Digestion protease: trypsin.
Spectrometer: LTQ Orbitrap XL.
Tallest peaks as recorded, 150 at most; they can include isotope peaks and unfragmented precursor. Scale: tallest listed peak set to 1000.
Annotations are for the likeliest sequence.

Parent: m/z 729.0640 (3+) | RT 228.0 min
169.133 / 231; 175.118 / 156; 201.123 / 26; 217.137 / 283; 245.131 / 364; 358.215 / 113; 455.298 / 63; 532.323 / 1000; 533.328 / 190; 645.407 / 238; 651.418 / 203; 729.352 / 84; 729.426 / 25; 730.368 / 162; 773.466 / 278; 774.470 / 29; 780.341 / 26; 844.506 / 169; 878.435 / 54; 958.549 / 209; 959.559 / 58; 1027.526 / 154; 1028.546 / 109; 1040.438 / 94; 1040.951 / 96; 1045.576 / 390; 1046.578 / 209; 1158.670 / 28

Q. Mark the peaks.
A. 175.118: y1, 532.323: y4, 645.407: y5, 773.466: y6, 844.506: y7, 958.549: y8, 1045.576: y9, 1158.670: y10, 245.131: b2, 358.215: b3, 1027.526: b10, 1028.546: y9-NH3, 217.137: a2, 201.123: internal IS, 533.328: y4 isotope, 774.470: y6 isotope, 959.559: y8 isotope, 1046.578: y9 isotope

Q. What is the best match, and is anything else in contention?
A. LMLAGQDLGQISNAQIPFLR
Reliability: 0.99
Lower-ranked matches: none close

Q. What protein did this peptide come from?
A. Cell division ATP-binding protein FtsE (ftsE, Q88CS0), residues 61 to 80.

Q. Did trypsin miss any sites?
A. No.

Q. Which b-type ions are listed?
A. b2, b3 and b10.